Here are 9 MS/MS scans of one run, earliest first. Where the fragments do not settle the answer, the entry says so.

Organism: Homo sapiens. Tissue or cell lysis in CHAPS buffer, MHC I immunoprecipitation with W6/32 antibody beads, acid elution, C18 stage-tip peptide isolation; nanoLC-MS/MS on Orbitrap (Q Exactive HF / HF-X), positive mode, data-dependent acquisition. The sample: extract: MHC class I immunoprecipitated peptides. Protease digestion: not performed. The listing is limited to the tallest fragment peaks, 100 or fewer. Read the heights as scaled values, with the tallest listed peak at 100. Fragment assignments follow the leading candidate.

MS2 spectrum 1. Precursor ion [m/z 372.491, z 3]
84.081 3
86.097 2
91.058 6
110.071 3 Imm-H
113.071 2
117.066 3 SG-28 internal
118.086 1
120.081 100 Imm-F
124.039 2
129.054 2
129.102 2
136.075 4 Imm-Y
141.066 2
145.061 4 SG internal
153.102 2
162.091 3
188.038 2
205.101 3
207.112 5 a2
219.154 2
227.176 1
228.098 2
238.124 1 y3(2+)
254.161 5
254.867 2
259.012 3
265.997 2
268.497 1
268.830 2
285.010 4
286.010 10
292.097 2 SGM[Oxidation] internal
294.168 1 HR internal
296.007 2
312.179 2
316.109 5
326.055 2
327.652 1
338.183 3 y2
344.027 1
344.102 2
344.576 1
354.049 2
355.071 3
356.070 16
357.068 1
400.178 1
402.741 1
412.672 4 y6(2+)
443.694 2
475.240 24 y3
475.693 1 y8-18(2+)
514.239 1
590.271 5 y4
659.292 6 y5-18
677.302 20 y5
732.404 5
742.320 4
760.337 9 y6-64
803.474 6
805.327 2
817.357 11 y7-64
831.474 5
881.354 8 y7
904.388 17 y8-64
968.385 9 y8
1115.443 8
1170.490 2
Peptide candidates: {"FSGM[Oxidation]SDHRY": "high"}
PTMs: oxidation on M4
Monoisotopic mass: 1114.4502 Da
Explained intensity: 62%
Bonds covered: 7 of 8
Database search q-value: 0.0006
Precursor neutral mass: 1114.451 Da

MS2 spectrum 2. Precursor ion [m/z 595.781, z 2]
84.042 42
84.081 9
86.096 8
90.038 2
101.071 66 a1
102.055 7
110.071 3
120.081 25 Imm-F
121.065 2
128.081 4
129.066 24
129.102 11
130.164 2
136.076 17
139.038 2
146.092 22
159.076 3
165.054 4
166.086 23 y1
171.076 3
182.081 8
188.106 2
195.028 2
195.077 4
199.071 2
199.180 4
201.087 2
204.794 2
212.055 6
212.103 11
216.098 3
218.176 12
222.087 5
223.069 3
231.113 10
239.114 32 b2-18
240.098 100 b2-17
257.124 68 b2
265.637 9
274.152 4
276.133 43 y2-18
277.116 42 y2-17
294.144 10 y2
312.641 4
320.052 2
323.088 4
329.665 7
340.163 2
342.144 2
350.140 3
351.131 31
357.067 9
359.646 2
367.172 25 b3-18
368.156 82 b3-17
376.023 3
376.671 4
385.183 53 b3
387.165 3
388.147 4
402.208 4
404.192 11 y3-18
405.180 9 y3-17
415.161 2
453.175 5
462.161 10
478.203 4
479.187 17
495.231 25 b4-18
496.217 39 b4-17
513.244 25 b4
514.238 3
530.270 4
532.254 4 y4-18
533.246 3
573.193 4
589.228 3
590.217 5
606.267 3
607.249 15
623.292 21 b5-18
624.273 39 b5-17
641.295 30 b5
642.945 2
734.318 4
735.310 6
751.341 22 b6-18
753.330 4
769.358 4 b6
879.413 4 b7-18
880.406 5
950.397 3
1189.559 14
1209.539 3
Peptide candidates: {"QQQQQQQQF": "high"}
PTMs: none
Monoisotopic mass: 1189.5476 Da
Explained intensity: 64%
Bonds covered: 7 of 8
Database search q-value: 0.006
Precursor neutral mass: 1189.547 Da

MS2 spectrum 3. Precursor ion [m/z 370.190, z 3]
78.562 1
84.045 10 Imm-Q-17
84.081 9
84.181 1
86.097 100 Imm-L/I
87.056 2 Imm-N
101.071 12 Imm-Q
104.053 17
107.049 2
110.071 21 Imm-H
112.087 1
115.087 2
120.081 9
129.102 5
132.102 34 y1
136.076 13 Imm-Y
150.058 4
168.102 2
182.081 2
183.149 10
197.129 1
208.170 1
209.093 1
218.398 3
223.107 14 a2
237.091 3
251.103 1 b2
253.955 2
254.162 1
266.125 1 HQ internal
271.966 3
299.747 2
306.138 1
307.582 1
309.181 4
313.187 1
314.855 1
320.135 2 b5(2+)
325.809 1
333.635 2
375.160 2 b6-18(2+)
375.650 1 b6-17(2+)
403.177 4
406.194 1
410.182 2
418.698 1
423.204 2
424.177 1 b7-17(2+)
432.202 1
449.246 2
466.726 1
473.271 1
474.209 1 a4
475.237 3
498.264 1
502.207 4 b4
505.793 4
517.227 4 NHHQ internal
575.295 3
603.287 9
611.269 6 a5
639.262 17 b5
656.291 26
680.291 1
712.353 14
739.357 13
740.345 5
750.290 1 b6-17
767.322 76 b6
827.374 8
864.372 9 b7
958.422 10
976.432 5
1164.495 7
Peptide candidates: {"SYNHHQPLL": "high"}
PTMs: none
Monoisotopic mass: 1107.5461 Da
Explained intensity: 60%
Bonds covered: 6 of 8
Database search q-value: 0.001
Precursor neutral mass: 1107.548 Da

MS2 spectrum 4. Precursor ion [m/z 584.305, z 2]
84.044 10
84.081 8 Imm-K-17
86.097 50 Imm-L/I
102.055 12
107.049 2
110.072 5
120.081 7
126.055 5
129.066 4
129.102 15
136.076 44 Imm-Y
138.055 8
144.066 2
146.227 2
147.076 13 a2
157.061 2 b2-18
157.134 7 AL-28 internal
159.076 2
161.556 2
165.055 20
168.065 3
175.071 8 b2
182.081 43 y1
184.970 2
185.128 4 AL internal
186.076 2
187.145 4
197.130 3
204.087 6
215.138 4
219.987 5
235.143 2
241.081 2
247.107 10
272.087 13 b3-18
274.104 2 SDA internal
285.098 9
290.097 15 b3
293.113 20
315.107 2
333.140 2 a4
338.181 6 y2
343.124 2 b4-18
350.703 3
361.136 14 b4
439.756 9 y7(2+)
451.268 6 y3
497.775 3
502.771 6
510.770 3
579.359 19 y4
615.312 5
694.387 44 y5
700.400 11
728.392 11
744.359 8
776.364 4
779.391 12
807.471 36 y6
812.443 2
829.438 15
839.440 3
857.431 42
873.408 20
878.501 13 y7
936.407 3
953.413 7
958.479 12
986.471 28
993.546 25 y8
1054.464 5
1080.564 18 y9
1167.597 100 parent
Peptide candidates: {"SSDALDKIRY": "high"}
PTMs: none
Monoisotopic mass: 1166.5932 Da
Explained intensity: 58%
Bonds covered: 9 of 9
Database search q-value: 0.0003
Precursor neutral mass: 1166.595 Da
Further peaks fit a co-eluting peptide: LTDRELEEY, charge 2, m/z 584.28; its peaks: b2 (215.138), b5 (615.312), b6 (728.392), b7 (857.431), y7 (953.413), b8 (986.471), y8 (1054.464)

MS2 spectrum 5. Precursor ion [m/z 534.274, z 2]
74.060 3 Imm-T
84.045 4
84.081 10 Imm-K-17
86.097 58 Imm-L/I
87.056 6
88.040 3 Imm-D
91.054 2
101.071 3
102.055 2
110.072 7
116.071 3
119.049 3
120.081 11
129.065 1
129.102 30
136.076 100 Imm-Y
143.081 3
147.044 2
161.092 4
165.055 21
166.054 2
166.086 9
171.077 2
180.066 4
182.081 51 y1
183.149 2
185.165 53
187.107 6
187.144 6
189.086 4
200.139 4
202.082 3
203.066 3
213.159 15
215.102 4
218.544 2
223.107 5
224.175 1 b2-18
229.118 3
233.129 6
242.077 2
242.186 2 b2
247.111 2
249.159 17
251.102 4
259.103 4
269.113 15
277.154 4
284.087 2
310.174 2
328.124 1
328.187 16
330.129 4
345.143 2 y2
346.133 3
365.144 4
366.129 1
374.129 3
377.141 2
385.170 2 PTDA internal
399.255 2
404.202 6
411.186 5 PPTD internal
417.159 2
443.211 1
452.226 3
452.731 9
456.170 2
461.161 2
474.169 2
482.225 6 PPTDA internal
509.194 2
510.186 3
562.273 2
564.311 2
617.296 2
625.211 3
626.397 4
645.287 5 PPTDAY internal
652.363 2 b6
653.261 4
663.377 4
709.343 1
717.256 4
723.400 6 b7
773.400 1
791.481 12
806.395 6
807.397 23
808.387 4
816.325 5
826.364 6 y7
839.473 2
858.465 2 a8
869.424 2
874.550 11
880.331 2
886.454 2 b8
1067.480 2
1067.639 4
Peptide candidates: {"KLPPTDAYY": "low"}
Precursor neutral mass: 1066.533 Da

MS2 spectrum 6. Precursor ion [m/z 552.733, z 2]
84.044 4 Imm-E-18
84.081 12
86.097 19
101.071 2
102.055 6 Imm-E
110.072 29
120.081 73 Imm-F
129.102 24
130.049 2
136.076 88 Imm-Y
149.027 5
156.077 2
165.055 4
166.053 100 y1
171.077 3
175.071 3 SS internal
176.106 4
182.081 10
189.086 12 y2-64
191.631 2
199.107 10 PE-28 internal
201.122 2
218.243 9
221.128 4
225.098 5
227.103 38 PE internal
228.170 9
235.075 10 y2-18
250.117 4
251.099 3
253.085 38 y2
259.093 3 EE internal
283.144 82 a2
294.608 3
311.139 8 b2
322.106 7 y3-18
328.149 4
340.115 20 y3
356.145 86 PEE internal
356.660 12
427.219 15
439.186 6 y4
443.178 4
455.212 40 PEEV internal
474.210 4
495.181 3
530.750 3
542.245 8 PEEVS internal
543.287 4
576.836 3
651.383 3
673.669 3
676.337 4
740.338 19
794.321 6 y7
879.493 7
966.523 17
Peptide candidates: {"FYPEEVSSM[Oxidation]": "fairly high"}
PTMs: oxidation on M9
Monoisotopic mass: 1103.4481 Da
Explained intensity: 71%
Bonds covered: 5 of 8
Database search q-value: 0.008
Precursor neutral mass: 1103.451 Da

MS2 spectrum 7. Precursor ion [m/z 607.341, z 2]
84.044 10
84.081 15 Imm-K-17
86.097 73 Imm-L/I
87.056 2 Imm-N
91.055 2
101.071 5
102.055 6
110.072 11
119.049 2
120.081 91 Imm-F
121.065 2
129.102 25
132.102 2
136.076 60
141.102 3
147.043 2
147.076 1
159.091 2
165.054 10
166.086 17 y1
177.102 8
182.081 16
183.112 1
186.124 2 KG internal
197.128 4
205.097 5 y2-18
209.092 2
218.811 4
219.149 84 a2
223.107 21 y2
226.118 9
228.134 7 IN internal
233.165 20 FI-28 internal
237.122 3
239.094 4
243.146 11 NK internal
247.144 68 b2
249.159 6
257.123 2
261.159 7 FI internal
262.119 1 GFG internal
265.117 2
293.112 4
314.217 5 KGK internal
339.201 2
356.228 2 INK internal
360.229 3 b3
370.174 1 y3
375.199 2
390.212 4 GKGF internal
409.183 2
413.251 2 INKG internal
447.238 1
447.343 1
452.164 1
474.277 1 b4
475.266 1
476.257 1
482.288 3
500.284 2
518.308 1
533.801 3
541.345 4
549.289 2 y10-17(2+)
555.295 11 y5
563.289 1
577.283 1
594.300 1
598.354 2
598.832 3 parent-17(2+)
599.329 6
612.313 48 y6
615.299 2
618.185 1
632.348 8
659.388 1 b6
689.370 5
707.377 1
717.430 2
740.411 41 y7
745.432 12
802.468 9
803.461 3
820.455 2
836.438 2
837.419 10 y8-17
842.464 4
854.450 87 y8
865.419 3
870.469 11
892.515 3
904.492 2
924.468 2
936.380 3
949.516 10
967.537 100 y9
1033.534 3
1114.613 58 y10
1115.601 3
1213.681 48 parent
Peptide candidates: {"VFINKGKGFGF": "high"}
PTMs: none
Monoisotopic mass: 1212.6655 Da
Explained intensity: 72%
Bonds covered: 9 of 10
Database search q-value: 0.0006
Precursor neutral mass: 1212.667 Da

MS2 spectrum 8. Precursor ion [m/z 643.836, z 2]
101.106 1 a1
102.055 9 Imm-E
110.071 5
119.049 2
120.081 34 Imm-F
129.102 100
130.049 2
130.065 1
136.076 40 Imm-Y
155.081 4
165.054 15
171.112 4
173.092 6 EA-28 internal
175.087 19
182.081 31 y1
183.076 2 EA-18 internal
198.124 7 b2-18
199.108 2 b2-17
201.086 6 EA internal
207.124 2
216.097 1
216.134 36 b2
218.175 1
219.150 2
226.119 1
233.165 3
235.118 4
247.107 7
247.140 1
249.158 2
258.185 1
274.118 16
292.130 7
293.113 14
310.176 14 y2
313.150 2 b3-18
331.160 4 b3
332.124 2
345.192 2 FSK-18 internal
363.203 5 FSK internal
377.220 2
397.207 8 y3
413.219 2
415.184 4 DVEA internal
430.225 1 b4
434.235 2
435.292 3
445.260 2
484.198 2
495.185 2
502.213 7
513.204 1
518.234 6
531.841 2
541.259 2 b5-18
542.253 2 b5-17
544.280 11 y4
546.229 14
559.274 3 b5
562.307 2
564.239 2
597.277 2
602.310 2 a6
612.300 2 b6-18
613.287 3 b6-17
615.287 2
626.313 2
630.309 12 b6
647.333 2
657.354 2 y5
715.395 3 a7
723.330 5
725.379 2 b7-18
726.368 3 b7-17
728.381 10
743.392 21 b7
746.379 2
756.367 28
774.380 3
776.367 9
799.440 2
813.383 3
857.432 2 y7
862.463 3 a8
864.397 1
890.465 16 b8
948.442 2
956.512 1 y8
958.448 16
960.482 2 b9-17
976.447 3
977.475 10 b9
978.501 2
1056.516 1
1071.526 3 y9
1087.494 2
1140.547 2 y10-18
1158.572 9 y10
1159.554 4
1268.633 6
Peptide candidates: {"KSDVEAIFSKY": "high"}
PTMs: none
Monoisotopic mass: 1285.6554 Da
Explained intensity: 47%
Bonds covered: 10 of 10
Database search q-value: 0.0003
Precursor neutral mass: 1285.657 Da

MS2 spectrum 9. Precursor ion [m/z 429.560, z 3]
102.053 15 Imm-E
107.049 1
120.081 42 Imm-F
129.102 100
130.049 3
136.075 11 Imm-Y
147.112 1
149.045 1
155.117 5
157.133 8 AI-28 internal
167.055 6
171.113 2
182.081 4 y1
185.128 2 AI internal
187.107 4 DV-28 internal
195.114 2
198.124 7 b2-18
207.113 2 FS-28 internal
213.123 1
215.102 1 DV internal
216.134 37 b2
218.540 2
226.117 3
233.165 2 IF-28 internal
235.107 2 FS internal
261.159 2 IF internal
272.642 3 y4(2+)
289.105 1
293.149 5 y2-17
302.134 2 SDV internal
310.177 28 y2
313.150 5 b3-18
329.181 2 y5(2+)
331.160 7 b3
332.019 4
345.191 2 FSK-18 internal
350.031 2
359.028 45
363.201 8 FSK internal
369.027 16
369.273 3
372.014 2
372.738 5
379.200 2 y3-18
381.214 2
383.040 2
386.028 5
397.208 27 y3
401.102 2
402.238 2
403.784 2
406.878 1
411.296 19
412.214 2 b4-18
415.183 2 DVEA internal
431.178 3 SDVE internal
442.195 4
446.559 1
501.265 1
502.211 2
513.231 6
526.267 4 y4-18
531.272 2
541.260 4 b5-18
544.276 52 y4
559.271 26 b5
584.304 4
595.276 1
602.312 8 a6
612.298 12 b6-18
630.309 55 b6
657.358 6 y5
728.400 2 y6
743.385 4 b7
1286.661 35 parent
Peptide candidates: {"KSDVEAIFSKY": "high"}
PTMs: none
Monoisotopic mass: 1285.6554 Da
Explained intensity: 63%
Bonds covered: 8 of 10
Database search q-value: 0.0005
Precursor neutral mass: 1285.658 Da